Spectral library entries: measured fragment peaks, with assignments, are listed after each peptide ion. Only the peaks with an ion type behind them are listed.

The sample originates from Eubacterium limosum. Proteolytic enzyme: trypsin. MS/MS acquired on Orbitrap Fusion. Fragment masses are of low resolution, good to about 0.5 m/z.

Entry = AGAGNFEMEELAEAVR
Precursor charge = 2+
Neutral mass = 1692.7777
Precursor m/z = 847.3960
1176.56  100 = y10+
838.10  92 = precursor-H2O++
1047.43  71 = y9+
916.48  66 = y8+
545.21  59 = y5+
1177.57  58 = y10+ iso1
1048.44  56 = y9+ iso1
1323.67  54 = y11+
474.26  51 = y4+
787.37  47 = y7+
917.47  46 = y8+ iso1
658.33  37 = y6+
345.23  33 = y3+
1149.58  29 = b11+
630.08  28 = b7-NH3+
788.45  25 = y7+ iso1
1220.35  25 = b12+
END
Est. probability: 99%